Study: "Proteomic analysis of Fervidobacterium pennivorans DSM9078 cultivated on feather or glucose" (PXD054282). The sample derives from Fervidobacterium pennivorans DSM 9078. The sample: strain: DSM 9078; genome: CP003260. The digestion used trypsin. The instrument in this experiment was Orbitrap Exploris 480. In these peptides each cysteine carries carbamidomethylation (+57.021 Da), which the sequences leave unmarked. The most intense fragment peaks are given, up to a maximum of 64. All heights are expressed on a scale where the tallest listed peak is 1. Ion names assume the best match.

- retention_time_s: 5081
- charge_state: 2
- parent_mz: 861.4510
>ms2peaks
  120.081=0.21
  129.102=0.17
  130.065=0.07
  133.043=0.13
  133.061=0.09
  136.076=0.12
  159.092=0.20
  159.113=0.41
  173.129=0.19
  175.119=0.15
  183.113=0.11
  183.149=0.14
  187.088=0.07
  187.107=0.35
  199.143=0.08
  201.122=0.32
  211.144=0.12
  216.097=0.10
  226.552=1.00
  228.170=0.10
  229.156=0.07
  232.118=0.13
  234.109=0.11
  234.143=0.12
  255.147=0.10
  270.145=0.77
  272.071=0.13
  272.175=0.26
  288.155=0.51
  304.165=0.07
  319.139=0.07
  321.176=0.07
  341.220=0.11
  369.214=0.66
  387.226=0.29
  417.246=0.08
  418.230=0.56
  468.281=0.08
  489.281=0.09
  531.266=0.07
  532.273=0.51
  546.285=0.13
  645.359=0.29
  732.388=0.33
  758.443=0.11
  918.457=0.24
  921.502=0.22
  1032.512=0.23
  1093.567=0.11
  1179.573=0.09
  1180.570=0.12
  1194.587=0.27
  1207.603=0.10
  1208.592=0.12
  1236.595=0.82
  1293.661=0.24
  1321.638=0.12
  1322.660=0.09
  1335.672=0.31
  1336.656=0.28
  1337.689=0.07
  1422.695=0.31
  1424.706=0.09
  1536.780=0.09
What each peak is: 1236.595 y(11); 270.145 b(3)-H2O; 369.214 b(4)-H2O; 418.230 y(4); 532.273 y(5); 288.155 b(3); 159.113 a(2); 187.107 b(2); 732.388 y(7); 201.122 internal VT; 1335.672 y(12); 387.226 b(4); 645.359 y(6); 918.457 y(8); 1032.512 y(9); 120.081 Imm-F; 159.092 Imm-W; 173.129 internal VT-CO; 129.102 y(1)-H2O; 1180.570 y(10) isotope; 234.143 y(2); 183.113 internal VT-H2O; 1179.573 y(10); 468.281 b(5)-H2O; 199.143 internal VV; 304.165 internal VGF; 319.139 internal GFN; 321.176 y(3)
Plausible peptides:
1. SVTVVGFNWSINPSSK - 0.90
Formula: C78H120N20O24; Theoretical neutral mass: 1720.8784 Da; Error: +5.2 ppm; Share of listed intensity explained: 59%; Backbone bonds with an ion: 13 of 15; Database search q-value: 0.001; Precursor neutral mass: 1720.887 Da